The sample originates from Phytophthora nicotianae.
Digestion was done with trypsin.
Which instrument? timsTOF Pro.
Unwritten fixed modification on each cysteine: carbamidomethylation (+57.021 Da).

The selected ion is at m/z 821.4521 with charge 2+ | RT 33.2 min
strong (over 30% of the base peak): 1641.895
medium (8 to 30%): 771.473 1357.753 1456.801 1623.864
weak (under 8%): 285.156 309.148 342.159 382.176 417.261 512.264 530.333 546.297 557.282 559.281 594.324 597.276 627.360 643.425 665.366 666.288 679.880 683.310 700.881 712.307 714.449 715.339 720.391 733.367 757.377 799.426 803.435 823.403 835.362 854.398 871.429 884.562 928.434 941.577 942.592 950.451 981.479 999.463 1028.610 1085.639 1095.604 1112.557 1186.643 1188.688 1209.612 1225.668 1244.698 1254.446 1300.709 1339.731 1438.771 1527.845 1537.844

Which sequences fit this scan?
1. NAVGGGTGSGLGALLLER, 0.99

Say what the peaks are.
y(4): 530.33
y(5): 643.43
y(6): 714.45
y(7): 771.47
y(8): 884.56
y(9): 941.58
y(10): 1028.61
y(11): 1085.64
y(14): 1300.71
y(15): 1357.75
y(16): 1456.80
y(17): 1527.85
b(3): 285.16
b(11): 871.43
b(12): 928.43
b(14): 1112.56
b(15): 1225.67
y(15)-H2O: 1339.73
y(16)-NH3^2: 720.39
b(5)-NH3: 382.18
b(9)-H2O: 683.31
b(11)-NH3: 854.40
b(13)-H2O: 981.48
precursor: 1641.90

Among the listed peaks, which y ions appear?
y4, y5, y6, y7, y8, y9, y10, y11, y14, y15, y16 and y17.

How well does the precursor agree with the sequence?
The theoretical m/z is 821.4496, which gives an error of +3.1 ppm.

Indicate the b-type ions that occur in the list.
b3, b11, b12, b14 and b15.

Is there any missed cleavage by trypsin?
No.